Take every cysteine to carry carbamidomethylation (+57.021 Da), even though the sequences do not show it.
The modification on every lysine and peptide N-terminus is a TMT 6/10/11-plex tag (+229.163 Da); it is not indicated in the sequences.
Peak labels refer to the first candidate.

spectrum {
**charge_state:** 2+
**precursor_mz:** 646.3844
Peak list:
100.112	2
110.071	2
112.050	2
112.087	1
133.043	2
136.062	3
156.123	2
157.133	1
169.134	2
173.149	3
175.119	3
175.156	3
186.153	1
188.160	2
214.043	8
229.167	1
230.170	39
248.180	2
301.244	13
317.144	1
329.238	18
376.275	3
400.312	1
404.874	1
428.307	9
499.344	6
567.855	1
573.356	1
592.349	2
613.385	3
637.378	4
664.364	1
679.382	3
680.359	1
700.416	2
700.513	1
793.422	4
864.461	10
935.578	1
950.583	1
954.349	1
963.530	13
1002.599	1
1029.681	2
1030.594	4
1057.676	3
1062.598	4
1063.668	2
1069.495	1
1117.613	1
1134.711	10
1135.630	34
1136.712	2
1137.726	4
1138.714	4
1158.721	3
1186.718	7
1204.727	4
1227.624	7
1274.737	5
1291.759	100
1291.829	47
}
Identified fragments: 592.349 -> y3, 679.382 -> y4, 793.422 -> y5, 864.461 -> y6, 963.530 -> y7, 329.238 -> b1, 428.307 -> b2, 499.344 -> b3, 613.385 -> b4, 700.416 -> b5, 1057.676 -> b6, 1186.718 -> b7, 301.244 -> a1, 400.312 -> a2, 1029.681 -> a6, 1158.721 -> a7, 637.378 -> p-H2O++, 1291.759 -> p, 230.170 -> whole tag
What it could be:
* VVANSKES, probability 99%
Chemical formula: C50[13C]8H100N12[15N]2O18
Mass error: -0.5 ppm
Share of listed intensity explained: 57%
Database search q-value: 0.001
Protein match: Large ribosomal subunit protein eL22 (RPL22, P35268)
Protein positions: 102-109

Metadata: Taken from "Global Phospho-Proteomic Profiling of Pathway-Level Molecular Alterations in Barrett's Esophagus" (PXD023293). Source species: Homo sapiens. The sample: material: esophageal biopsy; multiplexed: Barrett's esophagus, paired adjacent normal and non-Barrett's control biopsies. Peptides were produced with trypsin as the protease. Analysis was carried out on Q Exactive HF-X. Multiply charged fragments may be listed at their singly charged m/z, since the data were charge-deconvoluted.